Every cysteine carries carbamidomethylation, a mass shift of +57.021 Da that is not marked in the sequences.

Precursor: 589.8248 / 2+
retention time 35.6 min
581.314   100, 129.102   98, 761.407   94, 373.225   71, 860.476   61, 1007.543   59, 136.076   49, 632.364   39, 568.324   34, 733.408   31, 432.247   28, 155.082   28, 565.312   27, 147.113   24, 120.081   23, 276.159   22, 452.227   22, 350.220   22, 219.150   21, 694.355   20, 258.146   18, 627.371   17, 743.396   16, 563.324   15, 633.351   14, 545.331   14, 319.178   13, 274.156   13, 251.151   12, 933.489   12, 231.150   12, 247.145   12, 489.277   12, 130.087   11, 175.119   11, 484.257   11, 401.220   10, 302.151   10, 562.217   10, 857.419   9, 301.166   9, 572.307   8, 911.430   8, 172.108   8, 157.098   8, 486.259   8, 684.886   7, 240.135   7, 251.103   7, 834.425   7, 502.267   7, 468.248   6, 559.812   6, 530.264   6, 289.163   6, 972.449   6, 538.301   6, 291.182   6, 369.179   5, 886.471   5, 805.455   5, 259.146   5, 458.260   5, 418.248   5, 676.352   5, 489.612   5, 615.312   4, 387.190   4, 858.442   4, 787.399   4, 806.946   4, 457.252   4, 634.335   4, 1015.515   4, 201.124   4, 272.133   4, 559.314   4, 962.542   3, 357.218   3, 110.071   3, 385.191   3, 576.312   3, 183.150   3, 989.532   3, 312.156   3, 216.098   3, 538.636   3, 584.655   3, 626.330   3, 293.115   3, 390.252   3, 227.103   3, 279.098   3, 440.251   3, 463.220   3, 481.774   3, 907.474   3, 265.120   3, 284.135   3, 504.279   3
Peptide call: (carb)-KFVESLGVEK
Match probability: 85%
Other contenders: none
Modified residues: carbamylation on the N-terminus; Precursor error: +0.6 ppm; Intensity explained: 53%; Bond coverage: 8 of 9; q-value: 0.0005; Observed mass: 1177.635 Da
Ion assignments: 147.113: y1, 276.159: y2, 432.247: y4, 545.331: y5, 632.364: y6, 761.407: y7, 860.476: y8, 1007.543: y9, 504.279: y9²⁺, 172.108: b1, 319.178: b2, 418.248: b3, 129.102: y1-H2O, 130.087: y1-NH3, 258.146: y2-H2O, 357.218: y3-H2O, 743.396: y7-H2O, 989.532: y9-H2O, 301.166: b2-H2O, 302.151: b2-NH3, 401.220: b3-NH3, 530.264: b4-NH3, 787.399: b7-NH3, 886.471: b8-NH3, 1015.515: b9-NH3, 291.182: a2, 390.252: a3, 581.314: precursor-NH3²⁺, 157.098: int(GV), 201.124: int(SL), 219.150: int(FV-CO), 247.145: int(FV), 387.190: int(ESLG), 463.220: int(FVES), 120.081: Imm-F

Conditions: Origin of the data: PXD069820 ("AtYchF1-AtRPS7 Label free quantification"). Sample species: Arabidopsis thaliana. Label-free proteomics of Arabidopsis seedlings overexpressing AtYchF1 or AtRPS7 in their respective knockdown mutant backgrounds. Lines expressing interaction-deficient mutant forms are included to assess the functional significance of the YchF1–RPS7 interaction, with Columbia wild type as a control. Sample details: material: whole seedlings; time: 11 days old. Digest: trypsin. Instrument: Orbitrap Fusion Lumos (fragmentation by HCD).